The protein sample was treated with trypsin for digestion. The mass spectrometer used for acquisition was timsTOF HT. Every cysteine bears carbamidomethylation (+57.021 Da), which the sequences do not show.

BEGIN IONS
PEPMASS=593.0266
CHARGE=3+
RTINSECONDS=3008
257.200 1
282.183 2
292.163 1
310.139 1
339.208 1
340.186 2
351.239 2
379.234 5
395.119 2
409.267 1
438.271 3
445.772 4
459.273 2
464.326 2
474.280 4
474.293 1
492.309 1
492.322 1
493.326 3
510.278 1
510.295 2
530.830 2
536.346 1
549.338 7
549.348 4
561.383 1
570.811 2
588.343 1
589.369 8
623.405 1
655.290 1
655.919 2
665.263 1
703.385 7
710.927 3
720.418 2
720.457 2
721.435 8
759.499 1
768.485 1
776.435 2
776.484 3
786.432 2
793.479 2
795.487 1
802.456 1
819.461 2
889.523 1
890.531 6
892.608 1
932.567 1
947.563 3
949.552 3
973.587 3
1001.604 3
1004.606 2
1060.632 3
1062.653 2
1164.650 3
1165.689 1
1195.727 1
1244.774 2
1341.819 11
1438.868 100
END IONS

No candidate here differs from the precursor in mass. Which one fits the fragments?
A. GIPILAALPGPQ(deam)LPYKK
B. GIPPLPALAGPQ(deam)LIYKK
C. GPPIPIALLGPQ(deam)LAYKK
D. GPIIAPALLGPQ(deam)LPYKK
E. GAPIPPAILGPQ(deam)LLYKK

GAPIPPAILGPQ(deam)LLYKK, choice E. The matched b and y ions number 1 for A, 6 for B, 1 for C, 2 for D and 13 for E.

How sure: probable, 95%
Fragment matches:
438.271: y3
793.479: y6
890.531: y7
445.772: y7^2+
947.563: y8
474.280: y8^2+
1060.632: y9
530.830: y9^2+
1244.774: y11
1341.819: y12
1438.868: y13
776.484: y14^2+
339.208: b4
257.200: y2-18
282.183: internal API
340.186: internal PQ(deam)L
379.234: internal APIP
492.322: internal PPAIL
549.338: internal PPAILG
589.369: internal PIPPAI